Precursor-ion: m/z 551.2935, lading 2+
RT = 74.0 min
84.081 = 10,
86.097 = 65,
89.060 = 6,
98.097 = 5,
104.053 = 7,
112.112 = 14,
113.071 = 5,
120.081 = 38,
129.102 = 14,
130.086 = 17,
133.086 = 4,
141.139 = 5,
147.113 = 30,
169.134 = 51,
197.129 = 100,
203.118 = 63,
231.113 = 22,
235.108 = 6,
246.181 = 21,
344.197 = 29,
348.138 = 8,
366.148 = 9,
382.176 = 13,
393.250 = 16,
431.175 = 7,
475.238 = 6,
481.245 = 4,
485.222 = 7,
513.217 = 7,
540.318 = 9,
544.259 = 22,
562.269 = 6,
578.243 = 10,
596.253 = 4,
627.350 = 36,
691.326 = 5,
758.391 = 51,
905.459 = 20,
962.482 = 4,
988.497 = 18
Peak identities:
| m/z | ion |
|---|---|
| 147.113 | y(1) |
| 246.181 | y(2) |
| 393.250 | y(3) |
| 540.318 | y(4) |
| 627.350 | y(5) |
| 758.391 | y(6) |
| 905.459 | y(7) |
| 962.482 | y(8) |
| 197.129 | b(2) |
| 344.197 | b(3) |
| 475.238 | b(4) |
| 562.269 | b(5) |
| 129.102 | y(1)-H2O |
| 130.086 | y(1)-NH3 |
| 544.259 | b(5)-H2O |
| 691.326 | b(6)-H2O |
| 112.112 | a(1) |
| 169.134 | a(2) |
| 235.108 | int(SF) |
| 348.138 | int(FMS-H2O) |
| 366.148 | int(FMS) |
| 382.176 | int(SFF) |
| 481.245 | int(SFFV) |
| 513.217 | int(FMSF) |
| 84.081 | immonium K-NH3 |
| 86.097 | immonium L/I |
| 104.053 | immonium M |
| 120.081 | immonium F |
Assignment: [Delta:H(2)C(2)]-LGFMSFFVK
Probability: 85%
Competing matches: another sequence or form (15%)
Modifications: an acetaldehyde adduct on the N-terminus | Calculated monoisotopic mass: 1100.5729 Da | From protein: Dihydrolipoyllysine-residue succinyltransferase component of 2-oxoglutarate dehydrogenase complex (sucB, P52993) | Observed mass: 1100.572 Da | Order not fixed by the main ion series: none

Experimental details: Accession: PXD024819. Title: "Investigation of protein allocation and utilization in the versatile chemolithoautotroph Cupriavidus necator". The sample originates from Cupriavidus necator H16. Experimental condition: strain: H16 (DSM 428); genome: GCA_000009285.2; material: whole cells; setting: chemostat steady state; medium: minimal medium, ammonium limitation (fructose carbon source); dilution rate: 0.25 per hour. Peptides were produced with trypsin as the protease. Data were collected with HCD fragmentation on Q Exactive HF.